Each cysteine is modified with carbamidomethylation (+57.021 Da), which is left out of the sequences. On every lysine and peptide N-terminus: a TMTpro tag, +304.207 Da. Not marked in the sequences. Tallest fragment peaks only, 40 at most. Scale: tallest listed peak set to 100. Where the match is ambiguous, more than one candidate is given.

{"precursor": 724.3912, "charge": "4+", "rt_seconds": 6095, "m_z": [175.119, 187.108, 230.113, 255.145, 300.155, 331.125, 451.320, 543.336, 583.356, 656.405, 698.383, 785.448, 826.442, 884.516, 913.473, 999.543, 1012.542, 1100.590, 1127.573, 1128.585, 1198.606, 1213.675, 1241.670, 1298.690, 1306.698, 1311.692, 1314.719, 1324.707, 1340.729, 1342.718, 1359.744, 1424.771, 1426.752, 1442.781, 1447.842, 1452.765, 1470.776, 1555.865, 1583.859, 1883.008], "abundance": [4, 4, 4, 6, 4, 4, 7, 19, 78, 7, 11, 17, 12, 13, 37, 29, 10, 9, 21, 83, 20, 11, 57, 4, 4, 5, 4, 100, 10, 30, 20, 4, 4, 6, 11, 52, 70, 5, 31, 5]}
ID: ITHEVDELTQIIADVSQDPTLPR
Conf.: 0.99
Mods: only the fixed ones; Molecular formula: C120[13C]7H209N31[15N]2O43; Calculated monoisotopic mass: 2893.5358 Da; Mass error: -0.0 ppm; Explained intensity: 91%; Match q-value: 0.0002; Neutral mass: 2893.536 Da; Order taken from the database: I1-H3, P19-P22
Peak identities: 175.119 y1+, 187.108 int. VS, 230.113 int. TQ, 255.145 y2-NH3+, 300.155 int. IAD, 331.125 int. SQD, 583.356 y5+, 656.405 b3+, 698.383 y6+, 785.448 b4+, 826.442 y7+, 884.516 b5+, 913.473 y8+, 999.543 b6+, 1012.542 y9+, 1100.590 a7+, 1127.573 y10+, 1128.585 b7+, 1198.606 y11+, 1213.675 a8+, 1241.670 b8+, 1311.692 y12+, 1314.719 a9+, 1324.707 b9-H2O+, 1342.718 b9+, 1424.771 y13+, 1442.781 a10+, 1452.765 b10-H2O+, 1470.776 b10+, 1555.865 a11+, 1583.859 b11+, 1883.008 b14+

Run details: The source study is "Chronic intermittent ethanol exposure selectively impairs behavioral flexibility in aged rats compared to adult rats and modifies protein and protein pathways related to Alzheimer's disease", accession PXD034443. Origin (species): Rattus norvegicus. The sample: material: hippocampus; time: young adult (8 weeks old at start); tmt mix: ethanol gavage and water gavage rats; fraction: 21. The proteins were cleaved with trypsin. The peptides were measured on Q Exactive HF.